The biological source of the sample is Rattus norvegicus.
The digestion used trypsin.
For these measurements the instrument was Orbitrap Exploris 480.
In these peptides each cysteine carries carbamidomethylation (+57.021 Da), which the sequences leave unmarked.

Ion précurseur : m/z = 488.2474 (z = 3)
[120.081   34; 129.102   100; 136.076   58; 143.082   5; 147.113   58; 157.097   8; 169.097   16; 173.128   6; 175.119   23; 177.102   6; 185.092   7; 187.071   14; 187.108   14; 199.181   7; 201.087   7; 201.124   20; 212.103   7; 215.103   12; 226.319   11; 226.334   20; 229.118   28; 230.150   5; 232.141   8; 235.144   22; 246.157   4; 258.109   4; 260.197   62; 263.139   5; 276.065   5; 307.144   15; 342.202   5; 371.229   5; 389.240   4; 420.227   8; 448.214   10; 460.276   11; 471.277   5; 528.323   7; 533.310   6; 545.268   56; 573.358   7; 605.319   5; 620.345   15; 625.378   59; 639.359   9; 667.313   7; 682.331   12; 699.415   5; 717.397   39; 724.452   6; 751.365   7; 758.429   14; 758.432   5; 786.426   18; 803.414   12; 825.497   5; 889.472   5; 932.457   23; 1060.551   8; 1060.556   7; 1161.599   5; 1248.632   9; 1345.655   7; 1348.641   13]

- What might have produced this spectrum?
  VDSTKEDDLAELK [0.99]

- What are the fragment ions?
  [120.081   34 [unassigned]; 129.102   100 [y1-H2O]; 136.076   58 [unassigned]; 143.082   5 [unassigned]; 147.113   58 [y1]; 157.097   8 [unassigned]; 169.097   16 [unassigned]; 173.128   6 [unassigned]; 175.119   23 [unassigned]; 177.102   6 [unassigned]; 185.092   7 [unassigned]; 187.071   14 [unassigned]; 187.108   14 [a2]; 199.181   7 [unassigned]; 201.087   7 [unassigned]; 201.124   20 [unassigned]; 212.103   7 [unassigned]; 215.103   12 [b2]; 226.319   11 [unassigned]; 226.334   20 [unassigned]; 229.118   28 [unassigned]; 230.150   5 [unassigned]; 232.141   8 [unassigned]; 235.144   22 [unassigned]; 246.157   4 [unassigned]; 258.109   4 [unassigned]; 260.197   62 [y2]; 263.139   5 [unassigned]; 276.065   5 [unassigned]; 307.144   15 [unassigned]; 342.202   5 [unassigned]; 371.229   5 [y3-H2O]; 389.240   4 [y3]; 420.227   8 [unassigned]; 448.214   10 [unassigned]; 460.276   11 [y4]; 471.277   5 [unassigned]; 528.323   7 [unassigned]; 533.310   6 [unassigned]; 545.268   56 [unassigned]; 573.358   7 [y5]; 605.319   5 [unassigned]; 620.345   15 [unassigned]; 625.378   59 [unassigned]; 639.359   9 [unassigned]; 667.313   7 [unassigned]; 682.331   12 [y12 2+]; 699.415   5 [unassigned]; 717.397   39 [unassigned]; 724.452   6 [unassigned]; 751.365   7 [unassigned]; 758.429   14 [unassigned]; 758.432   5 [unassigned]; 786.426   18 [unassigned]; 803.414   12 [y7]; 825.497   5 [unassigned]; 889.472   5 [unassigned]; 932.457   23 [y8]; 1060.551   8 [y9]; 1060.556   7 [unassigned]; 1161.599   5 [y10]; 1248.632   9 [y11]; 1345.655   7 [y12-H2O]; 1348.641   13 [unassigned]]

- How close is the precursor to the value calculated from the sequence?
  A theoretical m/z of 488.2472 puts the error at +0.3 ppm.

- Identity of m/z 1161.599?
  The ion observed at m/z 1161.599 is y10. It represents the last 10 residues (TKEDDLAELK), charge 1+.